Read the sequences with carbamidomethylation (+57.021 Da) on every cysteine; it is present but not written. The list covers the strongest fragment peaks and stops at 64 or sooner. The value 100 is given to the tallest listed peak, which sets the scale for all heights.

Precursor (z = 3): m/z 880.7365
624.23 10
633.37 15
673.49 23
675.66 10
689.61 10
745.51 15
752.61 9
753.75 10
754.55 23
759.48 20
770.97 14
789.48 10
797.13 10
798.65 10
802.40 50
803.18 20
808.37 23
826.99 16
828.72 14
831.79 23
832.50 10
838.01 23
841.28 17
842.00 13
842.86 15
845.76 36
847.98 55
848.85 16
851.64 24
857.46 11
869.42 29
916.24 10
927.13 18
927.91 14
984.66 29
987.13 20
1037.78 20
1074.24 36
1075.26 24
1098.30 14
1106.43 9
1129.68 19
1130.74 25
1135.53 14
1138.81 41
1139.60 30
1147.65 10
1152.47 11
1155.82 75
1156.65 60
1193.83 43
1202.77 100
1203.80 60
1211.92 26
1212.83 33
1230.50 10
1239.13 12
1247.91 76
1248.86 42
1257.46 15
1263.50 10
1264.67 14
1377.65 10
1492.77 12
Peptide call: unknown
Measured neutral mass: 2639.188 Da

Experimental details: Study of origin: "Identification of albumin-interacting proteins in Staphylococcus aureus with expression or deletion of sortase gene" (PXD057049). Biological source: Staphylococcus aureus. Conditions of this sample: genotype: srtA deletion; treatment: albumin bait; extract: albumin pull-down. Digest: trypsin. Note that the data were acquired on LTQ Orbitrap Elite with CID fragmentation. MS2 resolution: low (0.5 m/z tolerance).